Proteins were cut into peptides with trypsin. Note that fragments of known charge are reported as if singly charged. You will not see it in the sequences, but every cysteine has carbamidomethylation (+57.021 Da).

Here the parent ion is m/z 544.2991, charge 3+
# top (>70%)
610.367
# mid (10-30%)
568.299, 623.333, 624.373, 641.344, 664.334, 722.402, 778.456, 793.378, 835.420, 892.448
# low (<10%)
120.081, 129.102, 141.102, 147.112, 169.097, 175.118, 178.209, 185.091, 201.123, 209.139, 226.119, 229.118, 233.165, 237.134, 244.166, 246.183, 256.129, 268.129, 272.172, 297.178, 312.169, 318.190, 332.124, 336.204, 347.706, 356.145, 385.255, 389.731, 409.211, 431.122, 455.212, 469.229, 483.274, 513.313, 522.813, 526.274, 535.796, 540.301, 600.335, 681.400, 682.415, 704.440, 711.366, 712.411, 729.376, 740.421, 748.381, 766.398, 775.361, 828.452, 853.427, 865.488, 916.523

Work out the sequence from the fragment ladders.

Precursor record: m/z 544.2991 | charge 3+ | neutral mass 1629.875 Da.

y ions: C-terminus first, starting mass water plus a proton (19.018):
y1 175.118: +156.100 = R
y2 272.172: +97.054 = P
y3 385.255: +113.083 = L/I
y4 513.313: +128.058 = Q
y5 610.367: +97.054 = P
y6 681.400: +71.033 = A
y7 778.456: +97.056 = P
y8 865.488: +87.032 = S
From the final y ion to the whole peptide (MH+): 765.39 = a stretch of undetermined residues

For the b series, read from the N-terminus and start from a proton (1.007):
b 469.229: +468.222 = a stretch of undetermined residues
b 568.299: +99.070 = V
b 766.398: +198.099 = tentatively P + T, order unknown
b 853.427: +87.029 = S

That gives <gap 468.222>V<gap 198.099>SPAPQLPR; these steps do not settle the rest. Each L may be isoleucine.

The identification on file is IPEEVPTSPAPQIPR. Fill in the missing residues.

Gap 468.222 -> IPEE (468.222)
Gap 198.099 -> PT (198.100)
The whole peptide comes to 1629.873 Da, against 1629.875 measured.

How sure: 99%
Peak labels:
| m/z | ion |
|---|---|
| 175.12 | y1 |
| 272.17 | y2 |
| 385.26 | y3 |
| 513.31 | y4 |
| 610.37 | y5 |
| 681.40 | y6 |
| 778.46 | y7 |
| 389.73 | y7^2 |
| 865.49 | y8 |
| 469.23 | b4 |
| 568.30 | b5 |
| 766.40 | b7 |
| 853.43 | b8 |
| 748.38 | b7-18 |
| 835.42 | b8-18 |
| 540.30 | a5 |
| 141.10 | int(PA-28) |
| 169.10 | int(PA) |
| 185.09 | int(SP) |
| 201.12 | int(EV-28) |
| 226.12 | int(PQ) |
| 229.12 | int(EV) |
| 256.13 | int(SPA) |
| 356.15 | int(PEE) |
| 455.21 | int(PEEV) |